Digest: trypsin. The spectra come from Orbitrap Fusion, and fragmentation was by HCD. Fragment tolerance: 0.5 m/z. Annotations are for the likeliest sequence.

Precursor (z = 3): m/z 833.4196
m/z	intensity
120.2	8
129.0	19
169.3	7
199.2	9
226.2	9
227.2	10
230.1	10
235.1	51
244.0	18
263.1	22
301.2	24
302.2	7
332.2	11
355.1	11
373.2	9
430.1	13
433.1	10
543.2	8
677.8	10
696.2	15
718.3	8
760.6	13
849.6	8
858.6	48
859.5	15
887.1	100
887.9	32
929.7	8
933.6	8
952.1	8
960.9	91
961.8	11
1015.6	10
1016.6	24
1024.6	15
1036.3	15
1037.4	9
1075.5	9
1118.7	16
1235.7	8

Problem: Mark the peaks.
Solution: 244.0 [y2 +PK]; 301.2 [y3 +G]; 430.1 [y4 +E]; 543.2 [y5 +L]; 696.2 [y12^2+]; 760.6 [y13^2+ +E]; 858.6 [y15^2+ +PV]; 887.1 [y16^2+ +G]; 960.9 [y17^2+ +F]; 1024.6 [y18^2+ +Q]; 1075.5 [y19^2+ +T]; 1118.7 [y20^2+ +S]; 263.1 [b2 +DF]; 129.0 [y1-18]; 227.2 [y2-17]; 849.6 [y15-18^2+]; 1015.6 [y18-18^2+]; 332.2 [b3-18]; 433.1 [b4-18]; 235.1 [a2]; 226.2 [y2-18 or b4^2+]; 120.2 [imm(F)]

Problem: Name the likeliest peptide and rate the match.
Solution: DFSTQFGPVECLNTRLFLEGPK
Est. probability: 0.99
Alternatives: n/a

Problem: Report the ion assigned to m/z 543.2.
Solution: Ion: y5. m/z: 543.2. Corresponds to the last 5 residues (LEGPK), charge 1+.

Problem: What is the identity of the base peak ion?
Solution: The annotation at m/z 887.1 is y16^2+, which stands for the last 16 residues (GPVECLNTRLFLEGPK), charge 2+.

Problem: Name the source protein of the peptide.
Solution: Pyruvate carboxylase (LOC108715122, A0A1L8GCZ4), residues 1021 to 1042.